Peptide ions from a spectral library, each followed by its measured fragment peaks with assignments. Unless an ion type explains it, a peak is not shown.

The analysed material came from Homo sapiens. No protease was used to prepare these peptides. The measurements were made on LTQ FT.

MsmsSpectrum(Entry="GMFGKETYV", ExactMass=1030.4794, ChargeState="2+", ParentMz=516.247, masses=np.array([118.086,120.081,136.075,161.074,189.069,281.149,333.191,416.212,462.234,650.295,696.354,733.331,751.344,825.414,843.424,886.409,896.398,914.406]), heights=np.array([20,34,35,25,4,11,4,4,7,5,41,16,36,5,100,8,16,39]), assignment=["y1+","imm(F)","imm(Y)","a2+","b2+","y2+","int(FGK)","int(GKET)","int(FGKE)","b6+","y6+","b7-H2O+","b7+","y7-H2O+","y7+","a8+","b8-H2O+","b8+"])
Est. probability: 99%

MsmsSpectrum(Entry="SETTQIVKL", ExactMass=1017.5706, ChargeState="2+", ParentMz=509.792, masses=np.array([132.102,189.087,217.081,243.170,260.196,359.264,444.244,500.785,701.456,802.499]), heights=np.array([14,42,45,10,52,16,16,25,37,100]), assignment=["y1+","a2+","b2+","y2-NH3+","y2+","y3+","b8++","precursor-H2O++","y6+","y7+"])
Est. probability: 99%

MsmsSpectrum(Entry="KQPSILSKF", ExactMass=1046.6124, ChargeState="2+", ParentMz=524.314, masses=np.array([120.081,166.086,239.150,240.134,257.161,294.181,298.177,381.213,396.236,411.260,451.261,494.297,498.294,626.385,667.414,736.433,754.445,791.464,902.496,1047.616]), heights=np.array([15,2,11,11,4,3,4,4,2,4,2,2,2,7,7,3,6,57,5,100]), assignment=["imm(F)","y1+","b2-H2O+","b2-NH3+","b2+","y2+","int(PSI)","y3+","y7++","int(PSIL)","y8-H2O++","y4+","int(PSILS)","int(PSILSK)","b6+","b7-H2O+","b7+","y7+","y8-NH3+","precursor+"])
Est. probability: 99%